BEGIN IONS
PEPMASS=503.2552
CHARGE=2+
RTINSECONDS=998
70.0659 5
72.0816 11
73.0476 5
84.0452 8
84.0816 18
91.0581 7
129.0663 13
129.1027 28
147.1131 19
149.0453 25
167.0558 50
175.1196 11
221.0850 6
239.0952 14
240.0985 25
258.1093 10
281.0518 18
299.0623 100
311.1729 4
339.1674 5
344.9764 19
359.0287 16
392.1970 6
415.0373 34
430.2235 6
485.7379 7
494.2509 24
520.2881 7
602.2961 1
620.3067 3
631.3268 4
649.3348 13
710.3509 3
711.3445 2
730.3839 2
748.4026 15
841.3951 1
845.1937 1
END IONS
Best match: EQVEKNMK [very strong, 99%]
Mods: none
Chemical formula: C41H72N12O15S
Mass error: -0.2 ppm
Explained intensity: 37%
Bonds covered: 5 of 7
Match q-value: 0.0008
Protein: Splicing factor, proline- and glutamine-rich (Sfpq, Q8VIJ6)
Position in protein: 498-505
Taxon: Mus musculus
Precursor neutral mass: 1004.496 Da
Peak assignments:
y1+	147.1131
y3+	392.1970
y4+	520.2881
y5+	649.3348
y6+	748.4026
b2+	258.1093
y1-H2O+	129.1027
y5-H2O+	631.3268
y7-NH3++	430.2235
b2-H2O+	240.0985
b3-H2O+	339.1674
b6-H2O+	710.3509
b7-H2O+	841.3951
p-H2O++	494.2509
imm. V	72.0816
imm. E-H2O	84.0452
imm. K-NH3	84.0816

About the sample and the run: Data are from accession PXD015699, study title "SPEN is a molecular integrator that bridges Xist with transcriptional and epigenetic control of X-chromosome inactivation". Species: Mus musculus. Recorded for this sample: material: nuclear extract; extract: GFP-trap immunoprecipitate. The peptides come from proteins digested with trypsin. For these measurements the instrument was Q Exactive HF-X and fragmentation was done by HCD.